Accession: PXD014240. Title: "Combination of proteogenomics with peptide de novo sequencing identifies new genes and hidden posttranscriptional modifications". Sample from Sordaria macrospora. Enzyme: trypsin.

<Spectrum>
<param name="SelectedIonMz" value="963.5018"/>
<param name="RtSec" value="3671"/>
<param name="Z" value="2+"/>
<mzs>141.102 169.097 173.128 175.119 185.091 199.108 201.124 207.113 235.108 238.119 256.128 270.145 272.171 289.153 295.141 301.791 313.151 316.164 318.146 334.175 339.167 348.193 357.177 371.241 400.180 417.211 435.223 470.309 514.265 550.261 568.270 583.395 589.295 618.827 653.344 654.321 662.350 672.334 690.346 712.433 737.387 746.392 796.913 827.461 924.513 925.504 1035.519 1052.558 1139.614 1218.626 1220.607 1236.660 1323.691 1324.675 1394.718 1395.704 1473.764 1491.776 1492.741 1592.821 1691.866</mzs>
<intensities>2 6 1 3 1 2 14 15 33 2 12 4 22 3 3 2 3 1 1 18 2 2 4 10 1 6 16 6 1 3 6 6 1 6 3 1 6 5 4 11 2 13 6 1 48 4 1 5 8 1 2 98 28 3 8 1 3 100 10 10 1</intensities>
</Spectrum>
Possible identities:
- SFVTPASPSQPDEIVVPR, very high
Elemental formula: C86H136N22O28; Theoretical neutral mass: 1924.9894 Da; Precursor error: -0.2 ppm; Matched intensity: 94%; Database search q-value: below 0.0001; Source protein: Cytochrome P450 (SMACR_06992, A0A8S8ZG74); Measured neutral mass: 1924.989 Da; Stretches of unproven order: S1-F2
Interpreted peaks:
- 141.102: internal PA-28
- 169.097: internal PA
- 173.128: internal VT-28
- 175.119: y1
- 185.091: internal SP
- 199.108: internal TP
- 201.124: internal VT
- 207.113: a2
- 235.108: b2
- 238.119: internal PAS-18
- 256.128: internal PAS
- 270.145: internal TPA
- 272.171: y2
- 295.141: internal PSQ-18
- 313.151: internal PSQ
- 316.164: b3-18
- 334.175: b3
- 348.193: internal FVT
- 357.177: internal TPAS
- 371.241: y3
- 400.180: internal SPSQ
- 417.211: b4-18
- 435.223: b4
- 470.309: y4
- 514.265: b5-18
- 568.270: internal PASPSQ
- 583.395: y5
- 618.827: y11^2
- 653.344: y12-18^2
- 662.350: y12^2
- 672.334: b7-18
- 690.346: b7
- 712.433: y6
- 737.387: y14-18^2
- 746.392: y14^2
- 796.913: y15^2
- 827.461: y7
- 924.513: y8
- 1052.558: y9
- 1139.614: y10
- 1236.660: y11
- 1323.691: y12
- 1394.718: y13
- 1473.764: y14-18
- 1491.776: y14
- 1592.821: y15